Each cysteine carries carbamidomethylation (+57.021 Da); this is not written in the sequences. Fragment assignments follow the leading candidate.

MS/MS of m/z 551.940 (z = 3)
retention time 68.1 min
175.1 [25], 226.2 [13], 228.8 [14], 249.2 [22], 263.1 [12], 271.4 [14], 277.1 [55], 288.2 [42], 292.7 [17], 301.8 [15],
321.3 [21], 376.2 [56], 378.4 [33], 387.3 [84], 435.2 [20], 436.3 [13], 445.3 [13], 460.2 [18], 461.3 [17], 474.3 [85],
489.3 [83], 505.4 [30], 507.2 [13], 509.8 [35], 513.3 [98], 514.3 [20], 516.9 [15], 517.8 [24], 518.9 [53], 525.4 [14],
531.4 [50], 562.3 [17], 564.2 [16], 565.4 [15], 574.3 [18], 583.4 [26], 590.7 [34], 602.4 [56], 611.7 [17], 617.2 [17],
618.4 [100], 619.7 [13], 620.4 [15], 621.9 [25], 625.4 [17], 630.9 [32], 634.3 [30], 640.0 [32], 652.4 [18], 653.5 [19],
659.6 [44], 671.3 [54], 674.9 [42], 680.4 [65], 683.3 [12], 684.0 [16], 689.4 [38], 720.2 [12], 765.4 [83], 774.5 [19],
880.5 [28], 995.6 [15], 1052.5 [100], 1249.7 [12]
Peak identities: 175.1 (y1+ +R); 288.2 (y2+ +L); 387.3 (y3+ +V); 474.3 (y4+ +S); 531.4 (y5+ +G); 602.4 (y6+ +A); 301.8 (y6++); 774.5 (y8+ +DG); 445.3 (y9++ +D); 518.9 (y10++ +F); 583.4 (y11++ +E); 640.0 (y12++ +I); 689.4 (y13++ +V); 277.1 (b2+ +FE); 376.2 (b3+ +V); 489.3 (b4+ +I); 618.4 (b5+ +E); 765.4 (b6+ +F); 880.5 (b7+ +D); 995.6 (b8+ +D); 1052.5 (b9+ +G); 562.3 (b10++ +A); 590.7 (b11++ +G); 634.3 (b12++ +S); 684.0 (b13++ +V); 321.3 (y7-H2O++); 574.3 (y11-H2O++); 517.8 (b9-H2O++); 625.4 (b12-H2O++); 674.9 (b13-H2O++); 249.2 (a2+)
Potential peptides:
1. FEVIEFDDGAGSVLR (confident, 99%)
Modified residues: none
Molecular formula: C74H112N18O25
Calculated mass: 1652.8046 Da
Explained intensity: 62%
Cleavages seen: 13 of 14
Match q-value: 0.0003
Measured neutral mass: 1652.798 Da
Stretches of unproven order: F1-E2

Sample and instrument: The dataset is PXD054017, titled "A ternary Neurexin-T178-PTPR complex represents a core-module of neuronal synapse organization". Organisms in this study: Mus musculus and Rattus norvegicus. Recorded for this sample: material: brain membrane fraction; treatment: affinity purification with anti-PTPRS; method: Orbitrap Elite, CID top10. The protease here was trypsin. Fragmentation technique: CID. MS2 resolution: low (0.5 m/z tolerance).